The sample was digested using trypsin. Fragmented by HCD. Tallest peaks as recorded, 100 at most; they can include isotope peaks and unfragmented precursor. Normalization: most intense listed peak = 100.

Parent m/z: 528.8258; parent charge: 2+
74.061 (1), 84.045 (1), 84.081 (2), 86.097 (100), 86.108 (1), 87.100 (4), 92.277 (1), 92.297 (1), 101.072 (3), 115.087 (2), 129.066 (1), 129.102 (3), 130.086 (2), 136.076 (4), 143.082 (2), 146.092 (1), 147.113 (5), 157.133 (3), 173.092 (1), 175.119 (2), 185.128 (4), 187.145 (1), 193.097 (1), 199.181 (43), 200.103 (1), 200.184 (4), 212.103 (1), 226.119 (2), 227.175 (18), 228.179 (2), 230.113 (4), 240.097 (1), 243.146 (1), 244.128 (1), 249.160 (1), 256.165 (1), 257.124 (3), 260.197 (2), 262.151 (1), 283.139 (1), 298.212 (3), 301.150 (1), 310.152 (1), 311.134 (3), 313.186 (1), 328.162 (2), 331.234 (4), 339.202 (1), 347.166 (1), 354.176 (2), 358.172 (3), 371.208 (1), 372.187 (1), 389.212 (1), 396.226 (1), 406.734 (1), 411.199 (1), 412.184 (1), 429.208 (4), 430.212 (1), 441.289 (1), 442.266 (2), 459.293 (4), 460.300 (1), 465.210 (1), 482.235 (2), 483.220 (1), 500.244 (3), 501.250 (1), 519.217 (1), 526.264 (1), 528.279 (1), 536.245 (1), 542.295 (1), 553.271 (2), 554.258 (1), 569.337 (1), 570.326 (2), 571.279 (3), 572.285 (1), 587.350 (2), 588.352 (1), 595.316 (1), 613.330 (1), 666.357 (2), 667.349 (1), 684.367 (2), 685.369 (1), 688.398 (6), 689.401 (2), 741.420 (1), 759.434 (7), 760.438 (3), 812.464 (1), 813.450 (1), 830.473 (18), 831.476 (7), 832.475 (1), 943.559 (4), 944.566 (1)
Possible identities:
* ILAATQQALK, confident, 99%
Modifications: none; Formula: C47H85N13O14; Precursor mass error: +3.0 ppm; Share of listed intensity explained: 84%; Residues the ladder does not order: none
Matched peaks: 74.06 = imm. T | 84.05 = imm. Q-NH3 | 84.08 = imm. K-NH3 | 86.10 = imm. L/I | 87.10 = imm. L/I M+1 | 101.07 = imm. Q | 115.09 = int. AA-CO | 129.10 = y1-H2O | 130.09 = y1-NH3 | 143.08 = int. AA | 147.11 = y1 | 157.13 = int. LA-CO | 173.09 = int. AT | 185.13 = int. LA | 199.18 = a2 | 200.10 = int. QA | 200.18 = a2 M+1 | 212.10 = int. TQ-H2O | 226.12 = int. AAT-H2O | 227.18 = b2 | 228.18 = b2 M+1 | 230.11 = int. TQ | 244.13 = int. AAT | 256.17 = int. LAA | 257.12 = int. QQ | 260.20 = y2 | 283.14 = int. ATQ-H2O | 298.21 = b3 | 301.15 = int. ATQ | 313.19 = int. QAL | 328.16 = int. QQA | 331.23 = y3 | 358.17 = int. TQQ | 372.19 = int. AATQ | 406.73 = y8-H2O++ | 429.21 = int. ATQQ | 430.21 = int. ATQQ M+1 | 442.27 = y4-NH3 | 459.29 = y4 | 460.30 = y4 M+1 | 570.33 = y5-NH3 | 587.35 = y5 | 588.35 = y5 M+1 | 688.40 = y6 | 689.40 = y6 M+1 | 741.42 = y7-H2O | 759.43 = y7 | 760.44 = y7 M+1 | 812.46 = y8-H2O | 813.45 = y8-NH3 | 830.47 = y8 | 831.48 = y8 M+1 | 832.48 = y8 M+2 | 943.56 = y9 | 944.57 = y9 M+1